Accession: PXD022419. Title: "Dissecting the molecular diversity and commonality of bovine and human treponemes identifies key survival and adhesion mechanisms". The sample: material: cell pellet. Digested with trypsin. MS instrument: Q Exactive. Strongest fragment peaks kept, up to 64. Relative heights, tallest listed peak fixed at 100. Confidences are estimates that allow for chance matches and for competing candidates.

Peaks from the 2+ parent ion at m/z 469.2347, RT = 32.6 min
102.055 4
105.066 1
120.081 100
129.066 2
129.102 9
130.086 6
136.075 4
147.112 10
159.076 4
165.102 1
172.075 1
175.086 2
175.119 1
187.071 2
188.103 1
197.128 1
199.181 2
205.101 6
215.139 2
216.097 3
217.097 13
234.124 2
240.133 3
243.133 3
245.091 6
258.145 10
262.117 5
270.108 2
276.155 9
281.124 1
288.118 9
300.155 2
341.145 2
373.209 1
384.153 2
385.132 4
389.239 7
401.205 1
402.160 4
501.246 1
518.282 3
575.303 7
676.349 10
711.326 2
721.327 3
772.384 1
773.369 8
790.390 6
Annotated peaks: 102.055 E immonium, 120.081 F immonium, 129.102 y1-H2O, 130.086 y1-NH3, 147.112 y1, 159.076 internal TG, 187.071 internal GE, 188.103 internal NT-CO, 215.139 internal EI-CO, 216.097 internal NT, 234.124 a2, 243.133 internal EI, 245.091 b2-NH3, 258.145 y2-H2O, 262.117 b2, 270.108 internal TGE-H2O, 276.155 y2, 288.118 internal TGE, 300.155 internal GEI, 389.239 y3, 401.205 internal TGEI, 402.160 internal NTGE, 518.282 y4, 575.303 y5, 676.349 y6, 772.384 y7-H2O, 773.369 y7-NH3, 790.390 y7
Putative peptide: FNTGEIEK (firm, 99%)
Monoisotopic mass: 936.4553 Da | Mass error: -0.4 ppm | Intensity explained: 82% | Backbone bonds with an ion: 7 of 7 | Observed mass: 936.455 Da | Order not shown by the fragments: none